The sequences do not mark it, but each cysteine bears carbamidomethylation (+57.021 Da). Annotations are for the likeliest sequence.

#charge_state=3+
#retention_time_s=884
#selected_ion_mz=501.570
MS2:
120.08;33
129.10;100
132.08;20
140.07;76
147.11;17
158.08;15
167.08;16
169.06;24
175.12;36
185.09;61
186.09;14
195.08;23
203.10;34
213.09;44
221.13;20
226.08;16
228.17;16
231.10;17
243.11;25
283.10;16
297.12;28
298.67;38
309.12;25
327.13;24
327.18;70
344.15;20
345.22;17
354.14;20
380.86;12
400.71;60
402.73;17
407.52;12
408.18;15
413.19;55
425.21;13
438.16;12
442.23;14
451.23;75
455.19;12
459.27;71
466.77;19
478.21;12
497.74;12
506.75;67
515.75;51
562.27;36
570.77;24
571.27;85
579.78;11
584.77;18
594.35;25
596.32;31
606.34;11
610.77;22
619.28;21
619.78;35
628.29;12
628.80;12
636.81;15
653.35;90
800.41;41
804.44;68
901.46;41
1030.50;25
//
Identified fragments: 175.12: y1 +R; 345.22: y3 +AV; 459.27: y4 +N; 596.32: y5 +H; 298.67: y5++; 653.35: y6 +G; 327.18: y6++; 800.41: y7 +F; 400.71: y7++; 901.46: y8 +T; 451.23: y8++; 1030.50: y9 +E; 515.75: y9++; 579.78: y10++ +Q; 636.81: y11++ +N; 231.10: b2 +ET; 506.75: y9-H2O++; 570.77: y10-H2O++; 571.27: y10-NH3++; 628.29: y11-NH3++; 213.09: b2-H2O; 327.13: b3-H2O; 455.19: b4-H2O; 203.10: a2; 186.09: internal-NA; 243.11: internal-NQ; 344.15: internal-TNQ; 120.08: F immonium; 628.80: y11-NH3++ 13C
Ranked matches:
- ETNQETFGHNAVR 99%
Intensity explained: 54%; Cleavages seen: 10 of 12; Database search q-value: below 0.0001; Protein: Protein LSM14 homolog car-1 (car-1, Q9XW17); Observed mass: 1501.688 Da; Order not shown by the fragments: E1-T2, A11-V12

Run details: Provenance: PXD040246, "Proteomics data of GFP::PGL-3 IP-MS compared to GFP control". The sample was sourced from Caenorhabditis elegans. Conditions of this sample: material: embryos; treatment: heat stress (26 °C); extract: GFP-Trap immunoprecipitation. Cleaved with trypsin. Fragmentation by HCD; spectra measured on Orbitrap Exploris 480.